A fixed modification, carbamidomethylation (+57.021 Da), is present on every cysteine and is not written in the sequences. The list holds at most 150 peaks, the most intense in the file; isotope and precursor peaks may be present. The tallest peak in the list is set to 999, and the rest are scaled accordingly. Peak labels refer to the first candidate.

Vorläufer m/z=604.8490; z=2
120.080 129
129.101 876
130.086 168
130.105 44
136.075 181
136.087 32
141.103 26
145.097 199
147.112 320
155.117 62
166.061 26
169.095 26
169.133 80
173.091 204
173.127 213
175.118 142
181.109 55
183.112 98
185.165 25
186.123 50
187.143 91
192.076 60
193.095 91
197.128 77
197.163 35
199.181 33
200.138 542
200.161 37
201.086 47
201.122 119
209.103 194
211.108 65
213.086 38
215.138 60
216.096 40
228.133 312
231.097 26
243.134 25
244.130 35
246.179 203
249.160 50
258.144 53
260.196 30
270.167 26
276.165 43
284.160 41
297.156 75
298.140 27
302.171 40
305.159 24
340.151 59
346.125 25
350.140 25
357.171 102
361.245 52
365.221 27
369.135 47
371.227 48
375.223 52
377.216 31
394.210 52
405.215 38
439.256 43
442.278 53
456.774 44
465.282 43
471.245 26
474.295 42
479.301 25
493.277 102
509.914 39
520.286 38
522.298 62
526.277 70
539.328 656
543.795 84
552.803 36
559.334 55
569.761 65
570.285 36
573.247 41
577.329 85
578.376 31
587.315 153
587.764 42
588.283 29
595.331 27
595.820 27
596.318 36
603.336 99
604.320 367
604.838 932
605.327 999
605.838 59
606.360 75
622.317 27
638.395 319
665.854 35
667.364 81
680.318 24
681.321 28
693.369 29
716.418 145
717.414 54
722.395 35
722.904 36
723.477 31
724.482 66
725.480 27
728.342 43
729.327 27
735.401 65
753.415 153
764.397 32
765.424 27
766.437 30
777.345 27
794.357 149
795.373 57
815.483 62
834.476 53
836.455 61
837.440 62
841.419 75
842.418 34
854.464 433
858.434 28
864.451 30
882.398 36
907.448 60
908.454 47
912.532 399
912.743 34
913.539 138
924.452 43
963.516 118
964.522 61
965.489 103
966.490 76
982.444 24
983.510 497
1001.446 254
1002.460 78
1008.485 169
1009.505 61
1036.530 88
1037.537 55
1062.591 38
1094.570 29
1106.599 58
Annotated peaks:
- y1-H2O, 129.101
- y1-NH3, 130.086
- y1-H2O isotope, 130.105
- y1, 147.112
- y2, 246.179
- b3, 297.156
- y5^2+, 302.171
- y3, 375.223
- b4, 394.210
- y8^2+, 456.774
- a5, 465.282
- y4, 474.295
- b5, 493.277
- y6, 716.418
- b7, 735.401
- y7, 815.483
- b8, 834.476
- y8, 912.532
- y8 isotope, 913.539
- b9, 963.516
- b9 isotope, 964.522
- b10, 1062.591
Top candidate: [Gln->pyro-Glu]-QGKPVIEVEVK
Confidence in the match: firm, 99%
Calculated mass: 1207.6812 Da
Precursor error: +1.8 ppm
Backbone bonds with an ion: 8 of 10
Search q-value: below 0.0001
Source protein: Heat shock protein 70 (CELE_F44E5.4, G5ECU5)
Species: Caenorhabditis elegans
Precursor neutral mass: 1207.683 Da

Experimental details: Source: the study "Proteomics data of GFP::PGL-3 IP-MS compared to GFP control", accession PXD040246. The sample under study is from Caenorhabditis elegans. Proteins were cut into peptides with trypsin. Note that the data were acquired on Orbitrap Exploris 480 with HCD fragmentation.